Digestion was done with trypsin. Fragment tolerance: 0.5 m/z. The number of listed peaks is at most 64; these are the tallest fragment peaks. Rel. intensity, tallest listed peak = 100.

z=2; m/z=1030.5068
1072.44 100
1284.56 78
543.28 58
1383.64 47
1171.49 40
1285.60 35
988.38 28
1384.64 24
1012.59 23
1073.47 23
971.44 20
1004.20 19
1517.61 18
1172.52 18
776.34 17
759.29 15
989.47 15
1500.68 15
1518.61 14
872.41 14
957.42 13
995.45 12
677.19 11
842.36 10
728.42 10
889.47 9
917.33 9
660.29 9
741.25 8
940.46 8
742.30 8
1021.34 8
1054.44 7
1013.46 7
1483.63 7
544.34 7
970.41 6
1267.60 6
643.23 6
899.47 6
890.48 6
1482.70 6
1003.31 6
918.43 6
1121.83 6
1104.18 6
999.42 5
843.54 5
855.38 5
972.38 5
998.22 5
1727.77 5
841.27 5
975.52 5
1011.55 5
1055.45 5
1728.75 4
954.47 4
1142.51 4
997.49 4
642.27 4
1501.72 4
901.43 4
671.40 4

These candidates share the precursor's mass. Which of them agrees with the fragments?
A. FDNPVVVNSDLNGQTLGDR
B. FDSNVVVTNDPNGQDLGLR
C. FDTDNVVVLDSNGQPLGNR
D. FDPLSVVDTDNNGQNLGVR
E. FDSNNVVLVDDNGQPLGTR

Answer E: FDSNNVVLVDDNGQPLGTR.

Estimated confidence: firm
Fragment ions:
y5: 543.28
y6: 671.40
y7: 728.42
y8: 842.36
y9: 957.42
y10: 1072.44
y11: 1171.49
y12: 1284.56
y13: 1383.64
y14: 1482.70
y17++: 899.47
b6: 677.19
b7: 776.34
b8: 889.47
b9: 988.38
b14: 1517.61
b16: 1727.77
y9-NH3: 940.46
y10-H2O: 1054.44
y12-NH3: 1267.60
b6-NH3: 660.29
b7-NH3: 759.29
b8-NH3: 872.41
b9-H2O: 970.41
b9-NH3: 971.44
b14-NH3: 1500.68
parent-H2O++: 1021.34
y5 M+1: 544.34
y8 M+1: 843.54
b8 M+1: 890.48
b9-NH3 M+1: 972.38
b9 M+1: 989.47
y10 M+1: 1073.47
y11 M+1: 1172.52
y12 M+1: 1285.60
y13 M+1: 1384.64
y14 M+1: 1483.63
b14-NH3 M+1: 1501.72
b14 M+1: 1518.61
b16 M+1: 1728.75